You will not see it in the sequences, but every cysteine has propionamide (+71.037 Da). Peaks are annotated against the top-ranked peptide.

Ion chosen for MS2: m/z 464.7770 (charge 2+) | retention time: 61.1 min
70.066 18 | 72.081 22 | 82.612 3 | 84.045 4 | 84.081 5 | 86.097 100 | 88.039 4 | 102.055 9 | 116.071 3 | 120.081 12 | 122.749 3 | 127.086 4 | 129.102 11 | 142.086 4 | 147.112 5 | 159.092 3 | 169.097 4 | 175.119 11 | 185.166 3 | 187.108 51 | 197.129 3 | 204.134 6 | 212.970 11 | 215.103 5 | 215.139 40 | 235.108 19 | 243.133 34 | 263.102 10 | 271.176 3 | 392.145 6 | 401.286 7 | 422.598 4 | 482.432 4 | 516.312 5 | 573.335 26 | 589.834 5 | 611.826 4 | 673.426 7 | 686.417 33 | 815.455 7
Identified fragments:
84.045,E-H2O immonium
86.097,L/I immonium
88.039,D immonium
102.055,E immonium
175.119,y1
215.139,a2
243.133,b2
271.176,y2-NH3
401.286,y3
516.312,y4
573.335,y5
686.417,y6
815.455,y7
Call: LEIGDIIR
Confidence: 99%
PTMs: none
Bonds covered: 6 of 7
Taxon: Bos taurus
Observed mass: 927.539 Da

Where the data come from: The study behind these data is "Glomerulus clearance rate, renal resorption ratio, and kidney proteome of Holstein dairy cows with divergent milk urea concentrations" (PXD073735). Species sampled: Bos taurus. Sample details: strain: German Holstein; material: kidney cortex and medulla; medium: total mixed ration, 15% crude protein. The enzyme used for digestion was trypsin. The measurements were made on Q Exactive HF.